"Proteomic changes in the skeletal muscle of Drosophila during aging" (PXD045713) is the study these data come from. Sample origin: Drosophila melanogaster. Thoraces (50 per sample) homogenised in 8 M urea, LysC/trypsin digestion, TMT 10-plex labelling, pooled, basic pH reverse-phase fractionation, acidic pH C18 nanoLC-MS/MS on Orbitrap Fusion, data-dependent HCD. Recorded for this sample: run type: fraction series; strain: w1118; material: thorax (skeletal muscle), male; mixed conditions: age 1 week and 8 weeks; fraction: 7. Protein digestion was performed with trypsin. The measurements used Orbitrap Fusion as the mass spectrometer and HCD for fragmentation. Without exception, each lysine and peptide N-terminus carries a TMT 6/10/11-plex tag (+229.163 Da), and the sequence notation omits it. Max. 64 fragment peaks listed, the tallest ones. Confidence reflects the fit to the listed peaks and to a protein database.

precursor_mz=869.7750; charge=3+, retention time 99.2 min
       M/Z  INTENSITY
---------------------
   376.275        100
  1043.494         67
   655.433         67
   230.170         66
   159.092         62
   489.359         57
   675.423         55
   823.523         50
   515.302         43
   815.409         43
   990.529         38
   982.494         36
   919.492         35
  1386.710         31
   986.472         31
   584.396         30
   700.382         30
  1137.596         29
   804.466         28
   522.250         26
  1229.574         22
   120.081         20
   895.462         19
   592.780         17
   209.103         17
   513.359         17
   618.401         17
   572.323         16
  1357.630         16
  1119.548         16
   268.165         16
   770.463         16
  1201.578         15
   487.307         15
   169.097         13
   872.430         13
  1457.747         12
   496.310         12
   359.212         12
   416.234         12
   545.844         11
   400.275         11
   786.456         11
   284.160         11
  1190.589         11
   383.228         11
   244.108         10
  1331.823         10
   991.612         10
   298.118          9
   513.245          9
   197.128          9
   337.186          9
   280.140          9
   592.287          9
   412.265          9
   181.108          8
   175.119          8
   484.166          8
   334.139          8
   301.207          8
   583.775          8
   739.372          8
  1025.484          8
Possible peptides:
1. EGVGQDGNGWQIFADEGEIK - near certain, 99%
Elemental formula: C109[13C]8H177N27[15N]2O38
Calculated mass: 2606.3018 Da
Precursor mass error: +0.5 ppm
Observed mass: 2606.303 Da
Stretches of unproven order: none
Assignments: 376.28 is y1; 489.36 is y2; 618.40 is y3; 675.42 is y4; 804.47 is y5; 919.49 is y6; 990.53 is y7; 1137.60 is y8; 359.21 is b1; 416.23 is b2; 515.30 is b3; 572.32 is b4; 700.38 is b5; 815.41 is b6; 872.43 is b7; 986.47 is b8; 1043.49 is b9; 1229.57 is b10; 1357.63 is b11; 786.46 is y5-H2O; 1025.48 is b9-H2O; 487.31 is a3; 1201.58 is a10; 244.11 is internal-GW; 334.14 is internal-FAD; 120.08 is immonium F; 159.09 is immonium W; 230.17 is tag ion